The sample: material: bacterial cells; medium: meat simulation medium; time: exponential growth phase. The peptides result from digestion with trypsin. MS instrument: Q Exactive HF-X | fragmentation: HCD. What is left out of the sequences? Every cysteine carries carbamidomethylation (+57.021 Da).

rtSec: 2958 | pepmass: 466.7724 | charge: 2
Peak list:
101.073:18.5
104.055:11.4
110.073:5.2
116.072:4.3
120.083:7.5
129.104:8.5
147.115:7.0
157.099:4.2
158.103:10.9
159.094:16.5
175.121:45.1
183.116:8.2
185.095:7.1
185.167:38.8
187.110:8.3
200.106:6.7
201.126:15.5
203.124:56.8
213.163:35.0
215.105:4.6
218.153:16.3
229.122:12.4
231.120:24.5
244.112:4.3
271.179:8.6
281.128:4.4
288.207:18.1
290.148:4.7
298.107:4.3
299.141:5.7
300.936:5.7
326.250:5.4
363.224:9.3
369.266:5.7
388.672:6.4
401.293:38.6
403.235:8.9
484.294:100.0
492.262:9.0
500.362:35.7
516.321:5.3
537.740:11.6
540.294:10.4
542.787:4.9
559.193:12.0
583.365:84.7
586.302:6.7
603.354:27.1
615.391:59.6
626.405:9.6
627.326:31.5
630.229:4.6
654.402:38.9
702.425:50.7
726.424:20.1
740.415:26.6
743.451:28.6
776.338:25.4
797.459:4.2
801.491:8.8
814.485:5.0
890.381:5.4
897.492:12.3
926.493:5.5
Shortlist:
- MVVSLLDR	firm
Molecular formula: C40H73N11O12S
Mass error: +15.2 ppm
Share of listed intensity explained: 24%
Cleavages seen: 7 of 7
Precursor neutral mass: 931.530 Da
Fragment assignments:
- 175.121: y1
- 290.148: y2
- 403.235: y3
- 516.321: y4
- 603.354: y5
- 702.425: y6
- 801.491: y7
- 231.120: b2
- 740.415: b7-H2O
- 203.124: a2
- 104.055: imm. M